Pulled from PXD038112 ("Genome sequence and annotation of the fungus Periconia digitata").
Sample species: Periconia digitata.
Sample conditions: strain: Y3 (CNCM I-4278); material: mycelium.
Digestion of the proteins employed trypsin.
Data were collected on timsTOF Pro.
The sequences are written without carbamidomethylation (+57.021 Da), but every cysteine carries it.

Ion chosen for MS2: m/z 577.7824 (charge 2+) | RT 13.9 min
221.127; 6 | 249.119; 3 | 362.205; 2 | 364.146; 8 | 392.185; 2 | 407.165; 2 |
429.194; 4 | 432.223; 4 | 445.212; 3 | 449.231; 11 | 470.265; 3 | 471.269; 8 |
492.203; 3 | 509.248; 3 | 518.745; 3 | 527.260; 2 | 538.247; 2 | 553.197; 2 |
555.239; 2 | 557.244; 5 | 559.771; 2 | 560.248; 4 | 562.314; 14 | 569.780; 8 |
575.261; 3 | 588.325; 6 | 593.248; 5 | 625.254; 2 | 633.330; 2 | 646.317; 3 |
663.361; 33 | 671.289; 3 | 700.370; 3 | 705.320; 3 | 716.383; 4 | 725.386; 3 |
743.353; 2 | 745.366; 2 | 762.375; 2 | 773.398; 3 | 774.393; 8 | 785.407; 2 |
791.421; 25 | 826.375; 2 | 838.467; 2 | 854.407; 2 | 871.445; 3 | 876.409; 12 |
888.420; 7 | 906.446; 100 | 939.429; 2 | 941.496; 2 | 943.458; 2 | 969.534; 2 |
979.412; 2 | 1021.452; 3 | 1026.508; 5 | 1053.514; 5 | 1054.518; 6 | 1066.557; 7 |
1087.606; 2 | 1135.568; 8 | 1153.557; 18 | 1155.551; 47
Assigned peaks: 362.205: y4, 449.231: y5 +S, 562.314: y6 +I, 663.361: y7 +T, 791.421: y8 +Q, 906.446: y9 +D, 1053.514: y10 +F, 527.260: y10++, 249.119: b2 +TF, 364.146: b3 +D, 492.203: b4 +Q, 593.248: b5 +T, 773.398: y8-H2O, 774.393: y8-NH3, 888.420: y9-H2O, 445.212: y9-NH3++, 518.745: y10-NH3++, 221.127: a2
Proposed sequence: TFDQTISSGAK
Probability: 99%
Mods: none
Formula: C49H79N13O19
Monoisotopic mass: 1153.5615 Da
Error: -9.8 ppm
Matched intensity: 52%
Backbone bonds with an ion: 7 of 10
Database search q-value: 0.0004
Peptide ends: one end was not made by the enzyme
Order taken from the database: S8-K11